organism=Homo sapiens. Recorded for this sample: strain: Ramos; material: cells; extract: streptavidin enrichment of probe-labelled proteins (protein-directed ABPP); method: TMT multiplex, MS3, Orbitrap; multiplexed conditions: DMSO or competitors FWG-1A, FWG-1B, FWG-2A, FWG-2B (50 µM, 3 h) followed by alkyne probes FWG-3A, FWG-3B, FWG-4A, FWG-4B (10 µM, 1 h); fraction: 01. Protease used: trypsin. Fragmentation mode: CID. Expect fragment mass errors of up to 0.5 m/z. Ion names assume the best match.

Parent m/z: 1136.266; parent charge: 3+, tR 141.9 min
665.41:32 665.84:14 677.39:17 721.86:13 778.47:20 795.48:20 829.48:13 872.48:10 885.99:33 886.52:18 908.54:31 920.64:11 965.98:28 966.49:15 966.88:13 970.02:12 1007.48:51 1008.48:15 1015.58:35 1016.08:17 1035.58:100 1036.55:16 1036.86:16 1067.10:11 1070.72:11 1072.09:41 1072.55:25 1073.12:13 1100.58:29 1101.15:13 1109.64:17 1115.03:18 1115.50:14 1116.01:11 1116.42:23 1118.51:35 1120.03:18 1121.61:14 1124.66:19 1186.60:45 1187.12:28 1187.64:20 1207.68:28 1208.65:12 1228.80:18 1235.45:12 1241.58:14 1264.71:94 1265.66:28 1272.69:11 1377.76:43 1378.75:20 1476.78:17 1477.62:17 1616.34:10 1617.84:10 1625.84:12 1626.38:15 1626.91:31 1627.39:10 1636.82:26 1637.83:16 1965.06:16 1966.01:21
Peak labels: {"677.39": "y6", "778.47": "y7", "1035.58": "y10", "1207.68": "y12", "1264.71": "y13", "1377.76": "y14", "1476.78": "y15", "1636.82": "y16", "1965.06": "y19", "795.48": "b5", "908.54": "b6", "1007.48": "b7", "1272.69": "b9", "665.41": "b10++", "721.86": "b11++", "829.48": "b13++", "885.99": "b14++", "965.98": "b15++", "1015.58": "b16++", "1072.09": "b17++", "1100.58": "b18++", "1186.60": "b20++", "1008.48": "b7 13C", "1036.55": "y10 13C", "1208.65": "y12 13C", "1265.66": "y13 13C", "1378.75": "y14 13C", "1637.83": "y16 13C", "1966.01": "y19 13C"}
Peptide: [TMTpro]-AAAYNLVQHGITNLC[Carbamidomethyl]VIGGDGSLTGANIFR
ID confidence: 0.99
Modifications: a TMTpro tag on the N-terminus and carbamidomethylation on C15 | Formula: C143[13C]7H241N41[15N]2O45S | Calculated monoisotopic mass: 3405.7788 Da | Cleavages seen: 15 of 29 | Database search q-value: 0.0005 | Protein match: ATP-dependent 6-phosphofructokinase, liver type (PFKL, P17858) | Neutral mass: 3405.776 Da | Order not fixed by the main ion series: A1-N5, Q8-H9, T12-N13, G19-D20, G21-L23, G25-R30